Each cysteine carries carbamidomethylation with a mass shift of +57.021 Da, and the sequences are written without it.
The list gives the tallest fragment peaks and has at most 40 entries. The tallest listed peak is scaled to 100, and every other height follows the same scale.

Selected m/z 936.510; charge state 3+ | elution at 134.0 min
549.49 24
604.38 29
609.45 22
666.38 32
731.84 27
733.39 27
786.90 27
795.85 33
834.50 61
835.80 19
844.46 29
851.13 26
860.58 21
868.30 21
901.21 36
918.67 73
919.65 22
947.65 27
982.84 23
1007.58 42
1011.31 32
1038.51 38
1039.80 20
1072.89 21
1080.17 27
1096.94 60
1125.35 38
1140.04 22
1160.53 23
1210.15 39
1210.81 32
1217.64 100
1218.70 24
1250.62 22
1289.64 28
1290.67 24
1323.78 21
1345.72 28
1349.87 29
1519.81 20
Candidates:
1) LVEMVR[Label:13C(6)15N(4)]PQLSSVIQPLYDIGAVGM[Oxidation]R[Label:13C(6)15N(4)] - 99%
Modified residues: a heavy SILAC label on R6, oxidation on M24 and a heavy SILAC label on R25; Calculated mass: 2806.4988 Da; Source protein: Catabolite control protein A (ccpA, P67655); Protein positions: 276-300; Organism: Staphylococcus aureus; Precursor neutral mass: 2806.508 Da
Peak assignments: y(11)++ (609.45); b(12)-H2O++ (666.38); b(13)++ (731.84); b(14)-H2O++ (786.90); b(14)++ (795.85); y(8) (844.46); b(16)++ (901.21); b(17)++ (982.84); y(9) (1007.58); b(19)++ (1096.94); b(20)++ (1125.35); b(21)++ (1160.53); b(22)++ (1210.15); y(11) (1217.64); y(11) M+1 (1218.70); b(11) (1250.62); y(12) (1345.72); b(12) (1349.87)

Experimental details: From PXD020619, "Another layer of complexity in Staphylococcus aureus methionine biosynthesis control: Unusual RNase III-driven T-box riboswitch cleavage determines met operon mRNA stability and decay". The specimen is from Staphylococcus aureus subsp. aureus str. Newman. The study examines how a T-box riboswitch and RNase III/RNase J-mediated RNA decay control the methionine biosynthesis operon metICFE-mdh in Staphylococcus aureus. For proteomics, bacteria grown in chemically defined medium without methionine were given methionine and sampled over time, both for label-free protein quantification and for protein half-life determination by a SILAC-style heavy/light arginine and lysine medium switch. Proteins were digested with trypsin. How were the ions fragmented? By CID. Fragment m/z values are accurate only to about 0.5.